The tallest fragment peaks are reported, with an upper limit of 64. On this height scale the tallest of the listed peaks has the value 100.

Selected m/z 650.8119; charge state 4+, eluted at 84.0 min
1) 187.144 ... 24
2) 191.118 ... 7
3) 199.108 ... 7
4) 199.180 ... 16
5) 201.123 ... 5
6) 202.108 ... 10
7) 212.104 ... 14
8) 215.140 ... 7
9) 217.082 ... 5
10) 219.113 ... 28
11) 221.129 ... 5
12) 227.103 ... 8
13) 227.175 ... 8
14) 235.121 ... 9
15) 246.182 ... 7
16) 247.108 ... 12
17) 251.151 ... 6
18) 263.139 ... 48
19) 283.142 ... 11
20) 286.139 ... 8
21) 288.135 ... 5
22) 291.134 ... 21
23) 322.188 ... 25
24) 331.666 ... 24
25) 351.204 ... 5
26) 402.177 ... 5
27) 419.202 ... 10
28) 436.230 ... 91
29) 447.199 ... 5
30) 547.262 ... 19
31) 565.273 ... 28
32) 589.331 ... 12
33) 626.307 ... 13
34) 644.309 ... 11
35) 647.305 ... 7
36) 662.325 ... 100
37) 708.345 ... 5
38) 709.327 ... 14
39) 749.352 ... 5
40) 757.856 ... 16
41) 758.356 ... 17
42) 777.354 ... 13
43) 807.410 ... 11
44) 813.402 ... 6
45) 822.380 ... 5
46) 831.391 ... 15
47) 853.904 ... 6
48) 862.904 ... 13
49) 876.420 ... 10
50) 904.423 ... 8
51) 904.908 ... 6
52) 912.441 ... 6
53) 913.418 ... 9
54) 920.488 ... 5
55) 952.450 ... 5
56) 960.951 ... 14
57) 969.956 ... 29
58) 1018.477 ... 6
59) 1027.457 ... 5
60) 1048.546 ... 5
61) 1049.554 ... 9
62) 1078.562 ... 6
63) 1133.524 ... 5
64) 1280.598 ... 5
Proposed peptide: GAFASLSELHC[+57.0215]DK[+58.0055]LHVDPENFR (doubtful)
Precursor neutral mass: 2599.218 Da
Annotated peaks: 191.12 [int(AF-CO)], 199.11 [int(PE-CO)], 201.12 [int(SL)], 217.08 [int(SE)], 219.11 [int(AF)], 227.10 [int(PE)], 251.15 [int(LH)], 283.14 [y4(2+)], 322.19 [y2], 331.67 [y5(2+)], 419.20 [y3-NH3], 436.23 [y3], 547.26 [y4-H2O], 565.27 [y4], 644.31 [y5-H2O], 662.33 [y5], 777.35 [y6], 853.90 [b15-H2O(2+)], 862.90 [b15(2+)], 876.42 [y7], 912.44 [b16(2+)], 960.95 [b17-H2O(2+)], 969.96 [b17(2+)], 1018.48 [b18(2+)]

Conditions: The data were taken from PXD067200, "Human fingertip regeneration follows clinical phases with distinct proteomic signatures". Source organism: Homo sapiens. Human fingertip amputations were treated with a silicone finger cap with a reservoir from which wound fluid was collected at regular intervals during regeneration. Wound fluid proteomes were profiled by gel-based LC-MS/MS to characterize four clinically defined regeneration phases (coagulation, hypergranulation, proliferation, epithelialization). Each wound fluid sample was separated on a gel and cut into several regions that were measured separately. Sample details: material: wound fluid; clinical group: fingertip amputation wound; treatment: silicone finger cap. The peptides come from proteins digested with trypsin. Mass spectrometer used: Q Exactive HF.